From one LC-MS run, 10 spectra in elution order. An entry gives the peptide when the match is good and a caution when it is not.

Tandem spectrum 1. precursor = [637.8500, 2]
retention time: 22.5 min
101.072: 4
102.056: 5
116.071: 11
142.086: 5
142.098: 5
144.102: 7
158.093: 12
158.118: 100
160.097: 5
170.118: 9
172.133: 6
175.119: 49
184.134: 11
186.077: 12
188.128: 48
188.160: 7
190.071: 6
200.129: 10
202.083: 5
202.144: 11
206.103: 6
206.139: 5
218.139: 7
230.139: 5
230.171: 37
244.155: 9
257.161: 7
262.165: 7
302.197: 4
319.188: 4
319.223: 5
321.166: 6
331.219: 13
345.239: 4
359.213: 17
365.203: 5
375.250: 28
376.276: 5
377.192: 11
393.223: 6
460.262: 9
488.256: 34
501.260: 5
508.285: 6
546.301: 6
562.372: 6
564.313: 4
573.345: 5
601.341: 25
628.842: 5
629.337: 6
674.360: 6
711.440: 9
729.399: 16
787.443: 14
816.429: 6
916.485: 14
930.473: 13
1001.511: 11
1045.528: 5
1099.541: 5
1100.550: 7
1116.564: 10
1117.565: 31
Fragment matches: Imm-Q = 101.072; Imm-E = 102.056; y1-NH3+ = 158.093; y1+ = 175.119; y4++ = 230.139; cleaved tag = 230.171; y2-NH3+ = 257.161; a1+ = 331.219; b1+ = 359.213; a2+ = 460.262; b2+ = 488.256; y5+ = 546.301; a3+ = 573.345; b3+ = 601.341; prec-H2O++ = 628.842; prec-NH3++ = 629.337; y6+ = 674.360; b4+ = 729.399; y7+ = 787.443; b5+ = 816.429; y8+ = 916.485; b6+ = 930.473; b7+ = 1001.511
Proposed sequence: (+229.16)-EEIQSNAVR
ID confidence: 99%
Elemental formula: C50[13C]4H92N15[15N]O19
Precursor mass error: +2.0 ppm
Precursor neutral mass: 1273.685 Da
Stretches of unproven order: none

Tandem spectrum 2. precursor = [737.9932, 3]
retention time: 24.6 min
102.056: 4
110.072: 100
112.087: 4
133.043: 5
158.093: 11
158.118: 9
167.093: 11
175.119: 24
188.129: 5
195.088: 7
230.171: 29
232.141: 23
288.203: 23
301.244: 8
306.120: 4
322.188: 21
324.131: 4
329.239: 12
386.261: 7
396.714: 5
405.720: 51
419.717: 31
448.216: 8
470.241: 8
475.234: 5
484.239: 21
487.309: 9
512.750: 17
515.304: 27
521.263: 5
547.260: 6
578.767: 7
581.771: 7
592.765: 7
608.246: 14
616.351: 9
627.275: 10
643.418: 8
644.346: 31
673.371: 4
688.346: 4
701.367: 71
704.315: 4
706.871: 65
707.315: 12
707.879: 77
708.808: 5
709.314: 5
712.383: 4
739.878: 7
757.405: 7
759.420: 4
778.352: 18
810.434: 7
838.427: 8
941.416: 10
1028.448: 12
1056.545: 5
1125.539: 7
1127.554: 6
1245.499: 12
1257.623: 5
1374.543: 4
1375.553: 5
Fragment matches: Imm-E = 102.056; Imm-H = 110.072; Imm-R-NH3 = 112.087; Imm-C(cam) = 133.043; y1-NH3+ = 158.093; internal-GH-CO = 167.093; y1+ = 175.119; internal-GH = 195.088; cleaved tag = 230.171; y2+ = 232.141; a1+ = 301.244; internal-EGH-H2O = 306.120; internal-EGH = 324.131; b1+ = 329.239; b2+ = 386.261; b6++ = 419.717; y4+ = 448.216; b7-H2O++ = 475.234; b7++ = 484.239; a3+ = 487.309; b8++ = 512.750; b3+ = 515.304; b9++ = 592.765; y5+ = 608.246; a4+ = 616.351; b10-H2O++ = 627.275; b4+ = 644.346; a5+ = 673.371; b5+ = 701.367; y6+ = 707.315; b11-H2O++ = 708.808; b11-H2O++ isotope = 709.314; y7+ = 778.352; a6+ = 810.434; b6+ = 838.427; y8+ = 941.416; y9+ = 1028.448; y11+ = 1245.499; y12+ = 1374.543; y12+ isotope = 1375.553
Proposed sequence: (+229.16)-VGEEGHEGC(+57.02)SYAVC(+57.02)SEGR
ID confidence: 99%
Elemental formula: C86[13C]4H139N26[15N]O34S2
Precursor mass error: +2.4 ppm
Precursor neutral mass: 2210.958 Da
Stretches of unproven order: S15-E16

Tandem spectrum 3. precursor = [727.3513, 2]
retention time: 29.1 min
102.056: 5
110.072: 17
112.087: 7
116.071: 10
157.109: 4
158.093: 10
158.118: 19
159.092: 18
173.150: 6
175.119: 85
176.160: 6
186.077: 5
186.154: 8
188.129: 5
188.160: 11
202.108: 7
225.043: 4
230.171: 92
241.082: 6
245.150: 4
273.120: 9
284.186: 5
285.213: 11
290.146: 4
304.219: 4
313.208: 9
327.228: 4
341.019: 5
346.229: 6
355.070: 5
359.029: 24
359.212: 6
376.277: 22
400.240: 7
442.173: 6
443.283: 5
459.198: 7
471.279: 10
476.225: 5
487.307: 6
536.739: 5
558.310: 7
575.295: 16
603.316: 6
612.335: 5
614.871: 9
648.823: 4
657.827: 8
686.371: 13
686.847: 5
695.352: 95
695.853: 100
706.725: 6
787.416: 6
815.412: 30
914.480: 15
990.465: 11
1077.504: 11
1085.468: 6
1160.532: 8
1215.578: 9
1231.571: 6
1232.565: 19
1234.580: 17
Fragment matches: Imm-E = 102.056; Imm-R-NH3 = 112.087; y1-H2O+ = 157.109; y1-NH3+ = 158.093; Imm-W = 159.092; y1+ = 175.119; cleaved tag = 230.171; y2-NH3+ = 273.120; y2+ = 290.146; b2-CH4SO+ = 400.240; y3-NH3+ = 459.198; b3-CH4SO+ = 471.279; y3+ = 476.225; b4-CH4SO+ = 558.310; y4+ = 575.295; b5-CH4SO+ = 686.371; prec-CH4SO++ = 695.352; prec-CH4SO++ isotope = 695.853; b6-CH4SO+ = 815.412; b7-CH4SO+ = 914.480; y8+ = 990.465; y9+ = 1077.504; b9-CH4SO+ = 1215.578
Proposed sequence: (+229.16)-M(+15.99)SASQEVWDR
ID confidence: 99%
Elemental formula: C58[13C]4H97N16[15N]O21S
Precursor mass error: +0.7 ppm
Precursor neutral mass: 1452.688 Da
Stretches of unproven order: A3-E6

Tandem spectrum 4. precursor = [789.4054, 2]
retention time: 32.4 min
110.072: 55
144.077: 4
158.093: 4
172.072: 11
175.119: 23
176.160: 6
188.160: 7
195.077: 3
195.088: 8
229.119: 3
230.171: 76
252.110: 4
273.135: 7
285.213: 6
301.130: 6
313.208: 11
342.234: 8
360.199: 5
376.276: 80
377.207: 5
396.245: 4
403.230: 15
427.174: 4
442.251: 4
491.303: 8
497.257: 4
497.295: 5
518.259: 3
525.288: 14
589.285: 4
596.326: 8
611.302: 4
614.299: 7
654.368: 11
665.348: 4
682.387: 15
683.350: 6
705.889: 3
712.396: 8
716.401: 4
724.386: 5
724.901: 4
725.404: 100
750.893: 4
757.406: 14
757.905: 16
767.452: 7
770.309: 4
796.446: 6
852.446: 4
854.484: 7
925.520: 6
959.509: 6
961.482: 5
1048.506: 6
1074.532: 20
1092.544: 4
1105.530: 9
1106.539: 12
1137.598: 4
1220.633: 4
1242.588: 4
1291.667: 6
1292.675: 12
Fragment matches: cleaved tag = 230.171; y1+ = 376.276; b1+ = 377.207; y2+ = 491.303; b3-CH4SO+ = 589.285; y3+ = 654.368; prec-CH4SO++ = 757.406; prec-CH4SO++ isotope = 757.905; y4+ = 767.452; y5+ = 854.484; y6+ = 925.520; y8-CH4SO+ = 1137.598
Proposed sequence: (+229.16)-M(+15.99)M(+15.99)EASLYDK(+229.16)
ID confidence: 99%
Elemental formula: C62[13C]8H114N12[15N]2O22S2
Precursor mass error: +5.1 ppm
Precursor neutral mass: 1576.796 Da
Stretches of unproven order: M2-E3

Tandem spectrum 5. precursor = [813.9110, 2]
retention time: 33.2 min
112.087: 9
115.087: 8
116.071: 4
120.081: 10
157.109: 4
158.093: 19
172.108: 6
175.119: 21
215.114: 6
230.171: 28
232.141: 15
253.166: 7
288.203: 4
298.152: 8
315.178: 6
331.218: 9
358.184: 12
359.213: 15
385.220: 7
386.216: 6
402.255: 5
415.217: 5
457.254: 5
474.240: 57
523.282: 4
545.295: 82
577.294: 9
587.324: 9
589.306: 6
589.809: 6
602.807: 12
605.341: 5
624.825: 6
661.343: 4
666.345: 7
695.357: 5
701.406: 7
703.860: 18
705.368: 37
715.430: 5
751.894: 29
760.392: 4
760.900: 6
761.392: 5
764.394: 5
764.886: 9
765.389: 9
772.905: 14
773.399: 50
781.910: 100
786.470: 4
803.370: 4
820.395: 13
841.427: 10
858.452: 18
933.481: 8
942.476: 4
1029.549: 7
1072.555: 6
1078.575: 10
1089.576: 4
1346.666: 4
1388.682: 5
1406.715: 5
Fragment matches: Imm-R-NH3 = 112.087; Imm-F = 120.081; y1-H2O+ = 157.109; y1-NH3+ = 158.093; y1+ = 175.119; y2-NH3+ = 215.114; cleaved tag = 230.171; y2+ = 232.141; y3-CH4SO+ = 315.178; a1+ = 331.218; b1+ = 359.213; internal-DLR = 385.220; y4-CH4SO+ = 386.216; y5-CH4SO+ = 457.254; b2+ = 474.240; y10-CH4SO++ = 545.295; y10++ = 577.294; b3+ = 587.324; b8++ = 589.306; b8++ isotope = 589.809; b9++ = 624.825; y7-CH4SO+ = 705.368; prec-CH4SO++ = 781.910; y8-CH4SO+ = 820.395; b5-NH3+ = 841.427; b5+ = 858.452; b6-NH3+ = 942.476; y10-CH4SO+ = 1089.576
Proposed sequence: (+229.16)-EDLRDTFAAM(+15.99)GR
ID confidence: 99%
Elemental formula: C65[13C]4H112N19[15N]O23S
Precursor mass error: +2.5 ppm
Precursor neutral mass: 1625.807 Da
Stretches of unproven order: R4-D5, T6-A8

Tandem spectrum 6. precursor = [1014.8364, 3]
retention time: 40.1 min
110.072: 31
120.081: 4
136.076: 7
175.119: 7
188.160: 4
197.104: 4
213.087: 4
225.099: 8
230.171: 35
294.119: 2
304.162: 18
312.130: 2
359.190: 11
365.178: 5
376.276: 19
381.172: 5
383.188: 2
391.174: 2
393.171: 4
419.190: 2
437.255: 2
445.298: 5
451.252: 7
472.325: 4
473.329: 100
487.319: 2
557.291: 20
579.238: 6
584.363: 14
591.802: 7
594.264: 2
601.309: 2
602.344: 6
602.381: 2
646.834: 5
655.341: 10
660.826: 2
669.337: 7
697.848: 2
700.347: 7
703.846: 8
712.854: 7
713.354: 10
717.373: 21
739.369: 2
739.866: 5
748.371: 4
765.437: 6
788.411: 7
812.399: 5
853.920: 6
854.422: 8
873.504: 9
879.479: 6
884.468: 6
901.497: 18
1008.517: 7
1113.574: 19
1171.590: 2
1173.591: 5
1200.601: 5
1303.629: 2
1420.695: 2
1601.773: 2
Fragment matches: Imm-H = 110.072; Imm-F = 120.081; Imm-Y = 136.076; internal-SH-CO = 197.104; internal-PD = 213.087; internal-SH = 225.099; cleaved tag = 230.171; internal-SHS-H2O = 294.119; internal-SHS = 312.130; b4++ = 359.190; y1+ = 376.276; b6++ = 451.252; y2+ = 473.329; b2+ = 487.319; b8++ = 557.291; y3-H2O+ = 584.363; b9-H2O++ = 591.802; b3+ = 602.344; b10-NH3++ = 660.826; b10++ = 669.337; b4-NH3+ = 700.347; b11-H2O++ = 703.846; b11++ = 712.854; b11++ isotope = 713.354; b4+ = 717.373; b12-H2O++ = 739.369; b12++ = 748.371; y4+ = 765.437; b5+ = 788.411; b13++ = 812.399; b14-H2O++ = 853.920; b14-H2O++ isotope = 854.422; a6+ = 873.504; y5+ = 879.479; b6-NH3+ = 884.468; b6+ = 901.497; y6+ = 1008.517; b8+ = 1113.574; y7+ = 1171.590; b9+ = 1200.601; y11-NH3+ = 1601.773
Proposed sequence: (+229.16)-TRDDALPDSHSAQTFYENYEPK(+229.16)
ID confidence: 99%
Elemental formula: C128[13C]8H202N32[15N]2O45
Precursor mass error: +3.3 ppm
Precursor neutral mass: 3041.487 Da
Stretches of unproven order: T1-R2, P7-D8, T14-F15, Y19-E20

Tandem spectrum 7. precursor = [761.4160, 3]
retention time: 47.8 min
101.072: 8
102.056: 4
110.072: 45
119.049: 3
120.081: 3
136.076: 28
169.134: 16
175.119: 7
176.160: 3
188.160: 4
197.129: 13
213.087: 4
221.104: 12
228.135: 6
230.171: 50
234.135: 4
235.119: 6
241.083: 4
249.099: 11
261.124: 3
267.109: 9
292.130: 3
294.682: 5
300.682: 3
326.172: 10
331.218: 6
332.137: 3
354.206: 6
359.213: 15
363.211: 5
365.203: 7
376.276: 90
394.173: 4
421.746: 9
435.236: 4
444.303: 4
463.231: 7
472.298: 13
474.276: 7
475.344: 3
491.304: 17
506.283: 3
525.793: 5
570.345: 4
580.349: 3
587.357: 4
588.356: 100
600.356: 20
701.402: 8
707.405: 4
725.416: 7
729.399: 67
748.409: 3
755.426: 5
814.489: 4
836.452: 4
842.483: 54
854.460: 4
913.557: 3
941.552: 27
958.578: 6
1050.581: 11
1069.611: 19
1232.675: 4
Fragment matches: Imm-Q = 101.072; Imm-E = 102.056; Imm-H = 110.072; Imm-Y = 136.076; internal-PV-CO = 169.134; internal-PV = 197.129; internal-PD = 213.087; internal-VQ = 228.135; cleaved tag = 230.171; internal-HP = 235.119; internal-EH-H2O = 249.099; internal-YP = 261.124; internal-EH = 267.109; internal-QY = 292.130; y3++ = 294.682; internal-PVE = 326.172; a1+ = 331.218; y4-H2O++ = 354.206; b1+ = 359.213; y4++ = 363.211; y1+ = 376.276; a2+ = 444.303; internal-PVEH = 463.231; b2+ = 472.298; y2-NH3+ = 474.276; y2+ = 491.304; y7++ = 525.793; y3-H2O+ = 570.345; y3+ = 588.356; b3+ = 600.356; a4+ = 701.402; y4-H2O+ = 707.405; y4+ = 725.416; b4+ = 729.399; a5+ = 814.489; y5-H2O+ = 836.452; b5+ = 842.483; y5+ = 854.460; a6+ = 913.557; b6+ = 941.552; y7+ = 1050.581; b7+ = 1069.611; b8+ = 1232.675
Proposed sequence: (+229.16)-ELQELVQYPVEHPDK(+229.16)
ID confidence: 90%
Elemental formula: C98[13C]8H166N22[15N]2O31
Precursor mass error: -4.3 ppm
Precursor neutral mass: 2281.226 Da
Stretches of unproven order: P9-V10

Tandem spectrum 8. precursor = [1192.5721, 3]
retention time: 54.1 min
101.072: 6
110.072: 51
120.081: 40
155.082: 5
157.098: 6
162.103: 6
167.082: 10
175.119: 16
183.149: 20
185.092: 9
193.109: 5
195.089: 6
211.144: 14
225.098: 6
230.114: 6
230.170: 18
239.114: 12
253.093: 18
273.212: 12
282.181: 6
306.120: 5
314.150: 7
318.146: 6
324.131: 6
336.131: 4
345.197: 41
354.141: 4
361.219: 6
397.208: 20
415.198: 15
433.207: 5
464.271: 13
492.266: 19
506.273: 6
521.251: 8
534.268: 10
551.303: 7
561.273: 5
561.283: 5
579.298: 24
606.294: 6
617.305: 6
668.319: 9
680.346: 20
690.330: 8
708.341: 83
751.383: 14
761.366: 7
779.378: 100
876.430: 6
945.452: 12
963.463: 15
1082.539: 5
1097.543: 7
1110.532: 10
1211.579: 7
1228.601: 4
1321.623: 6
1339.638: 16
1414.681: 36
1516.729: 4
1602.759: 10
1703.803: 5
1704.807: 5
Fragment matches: Imm-Q = 101.072; Imm-H = 110.072; Imm-F = 120.081; internal-PG = 155.082; internal-PS-CO = 157.098; internal-PS-H2O = 167.082; y1+ = 175.119; internal-PL-CO = 183.149; internal-PS = 185.092; internal-PL = 211.144; internal-DH-CO = 225.098; internal-TQ = 230.114; cleaved tag = 230.170; internal-HT = 239.114; internal-DH = 253.093; internal-PLA = 282.181; internal-PGY = 318.146; internal-ADH = 324.131; internal-DHT-H2O = 336.131; b1+ = 345.197; internal-DHT = 354.141; y3+ = 361.219; internal-PLAD = 397.208; internal-PSFT = 433.207; a2+ = 464.271; b2+ = 492.266; y4+ = 521.251; internal-PLADH = 534.268; a3+ = 551.303; b3-H2O+ = 561.283; b3+ = 579.298; y5+ = 668.319; a4+ = 680.346; b4-H2O+ = 690.330; b4+ = 708.341; a5+ = 751.383; b5-H2O+ = 761.366; b5+ = 779.378; b6+ = 876.430; b7-H2O+ = 945.452; b7+ = 963.463; a8+ = 1082.539; y9+ = 1097.543; b8+ = 1110.532; b9+ = 1211.579; b10-H2O+ = 1321.623; b10+ = 1339.638; y12+ = 1414.681; y14+ = 1602.759; y15+ = 1703.803; y15+ isotope = 1704.807
Proposed sequence: (+229.16)-DFSEAPSFTQPLADHTSTPGYSTQLFC(+57.02)SVR
ID confidence: 99%
Elemental formula: C155[13C]4H236N39[15N]O52S
Precursor mass error: +1.9 ppm
Precursor neutral mass: 3574.694 Da
Stretches of unproven order: P11-H15, S17-T18, P19-Y21, S22-L25, S28-V29

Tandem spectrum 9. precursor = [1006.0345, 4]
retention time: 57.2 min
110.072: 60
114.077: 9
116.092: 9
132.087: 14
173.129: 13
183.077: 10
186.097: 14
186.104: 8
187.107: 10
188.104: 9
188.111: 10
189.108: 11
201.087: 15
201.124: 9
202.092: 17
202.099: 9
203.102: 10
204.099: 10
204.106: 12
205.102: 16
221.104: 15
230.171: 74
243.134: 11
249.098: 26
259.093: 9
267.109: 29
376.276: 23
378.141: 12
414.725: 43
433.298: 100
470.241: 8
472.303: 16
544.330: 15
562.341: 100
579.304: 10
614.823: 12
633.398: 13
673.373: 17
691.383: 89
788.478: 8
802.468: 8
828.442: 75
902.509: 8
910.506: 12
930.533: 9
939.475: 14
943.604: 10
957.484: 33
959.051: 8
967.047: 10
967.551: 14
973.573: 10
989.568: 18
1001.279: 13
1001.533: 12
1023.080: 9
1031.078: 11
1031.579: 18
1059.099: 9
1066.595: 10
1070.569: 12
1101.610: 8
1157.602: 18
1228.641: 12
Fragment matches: none made
Proposed sequence: unassigned
Precursor neutral mass: 4020.109 Da

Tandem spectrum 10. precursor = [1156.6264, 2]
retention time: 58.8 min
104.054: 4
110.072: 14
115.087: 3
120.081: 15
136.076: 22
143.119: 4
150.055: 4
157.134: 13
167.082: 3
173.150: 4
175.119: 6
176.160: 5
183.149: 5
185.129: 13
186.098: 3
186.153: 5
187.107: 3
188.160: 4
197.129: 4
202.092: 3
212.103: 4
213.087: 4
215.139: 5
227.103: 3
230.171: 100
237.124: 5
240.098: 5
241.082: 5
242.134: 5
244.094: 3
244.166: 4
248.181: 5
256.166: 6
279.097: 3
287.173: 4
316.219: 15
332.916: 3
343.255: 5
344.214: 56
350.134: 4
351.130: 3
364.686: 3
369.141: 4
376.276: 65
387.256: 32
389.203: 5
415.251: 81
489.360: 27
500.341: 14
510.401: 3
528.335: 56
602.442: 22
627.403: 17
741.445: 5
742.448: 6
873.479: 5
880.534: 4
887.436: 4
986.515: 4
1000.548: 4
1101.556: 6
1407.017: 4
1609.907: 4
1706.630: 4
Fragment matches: Imm-M = 104.054; Imm-Y = 136.076; internal-AI-CO = 157.134; internal-AI = 185.129; cleaved tag = 230.171; internal-YD = 279.097; a1+ = 316.219; b1+ = 344.214; y1+ = 376.276; a2+ = 387.256; b2+ = 415.251; y2+ = 489.360; a3+ = 500.341; b3+ = 528.335; y3+ = 602.442; b4+ = 627.403; b5+ = 741.445; y5+ = 880.534; b8+ = 1101.556
Proposed sequence: (+229.16)-NAIVNC(+57.02)AEMVTYDIIK(+229.16)
ID confidence: 99%
Elemental formula: C96[13C]8H172N22[15N]2O30S2
Precursor mass error: +2.6 ppm
Precursor neutral mass: 2311.238 Da
Stretches of unproven order: C6-E8, M9-T11, Y12-D13

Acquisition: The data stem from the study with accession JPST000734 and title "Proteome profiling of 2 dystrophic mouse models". The sample analysed here came from Mus musculus. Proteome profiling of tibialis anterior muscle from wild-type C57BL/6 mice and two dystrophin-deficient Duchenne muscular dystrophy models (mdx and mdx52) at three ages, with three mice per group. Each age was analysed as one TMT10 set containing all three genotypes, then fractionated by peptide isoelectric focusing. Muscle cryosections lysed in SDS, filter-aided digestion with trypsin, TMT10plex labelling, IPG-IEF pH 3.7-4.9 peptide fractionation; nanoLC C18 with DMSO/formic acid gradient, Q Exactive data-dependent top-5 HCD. Recorded for this sample: strain: C57BL/6 background; material: tibialis anterior muscle; health: mixed: healthy and Duchenne muscular dystrophy models; time: 16 weeks of age; multiplexed genotypes: wild type, mdx, mdx52 (3 mice each); fraction: IEF fraction 43. Digestion of the proteins employed trypsin. Acquisition details: instrument Q Exactive, fragmentation HCD.